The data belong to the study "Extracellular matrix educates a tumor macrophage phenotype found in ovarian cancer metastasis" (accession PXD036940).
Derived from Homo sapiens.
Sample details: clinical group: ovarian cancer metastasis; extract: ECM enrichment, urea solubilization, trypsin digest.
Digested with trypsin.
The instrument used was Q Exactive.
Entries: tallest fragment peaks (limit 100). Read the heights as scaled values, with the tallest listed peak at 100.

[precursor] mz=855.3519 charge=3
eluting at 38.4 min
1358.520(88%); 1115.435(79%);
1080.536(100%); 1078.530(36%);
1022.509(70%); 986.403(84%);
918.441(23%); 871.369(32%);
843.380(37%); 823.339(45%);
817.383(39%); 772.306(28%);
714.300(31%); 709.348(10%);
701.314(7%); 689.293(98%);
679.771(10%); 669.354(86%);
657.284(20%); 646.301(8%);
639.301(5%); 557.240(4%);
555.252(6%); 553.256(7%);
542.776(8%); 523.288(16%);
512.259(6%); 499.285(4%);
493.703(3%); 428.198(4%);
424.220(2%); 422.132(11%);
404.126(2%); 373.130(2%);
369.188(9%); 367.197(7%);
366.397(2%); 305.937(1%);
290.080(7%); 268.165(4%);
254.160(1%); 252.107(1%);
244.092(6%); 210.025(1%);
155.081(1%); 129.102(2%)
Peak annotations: y3 +C(cam)EN at 422.13, y6 +PGI at 689.29, y7 +K at 817.38, y8 +T at 918.44, b2 +RP at 254.16, b3 +D at 369.19, b5 +GE at 555.25, b7 +GC(cam) at 772.31, b8 +V at 871.37, b9 +D at 986.40, b9 2+ at 493.70, b10 +E at 1115.44, b12 +NE at 1358.52, b12 2+ at 679.77, y2-H2O at 244.09, y3-H2O at 404.13, a8 at 843.38, internal PG at 155.08, internal PGI at 268.17, internal EC(cam) at 290.08, internal PGIC(cam) at 428.20, internal PGIC(cam)E at 557.24
Likeliest peptide: RPDGEGC(cam)VDENEC(cam)QTKPGIC(cam)EN, very strong
PTMs: carbamidomethylation on C7, carbamidomethylation on C13 and carbamidomethylation on C20; Monoisotopic mass: 2563.0374 Da; Mass error: -1.4 ppm; Intensity explained: 55%; Bonds covered: 12 of 21; Protein: Fibrillin-1 (FBN1, P35555); Protein's organism: Homo sapiens; Termini: one end was not made by the enzyme; Residues the ladder does not order: R1-P2, G4-E5, G6-C7, N11-E12, C13-Q14, P17-I19, C20-N22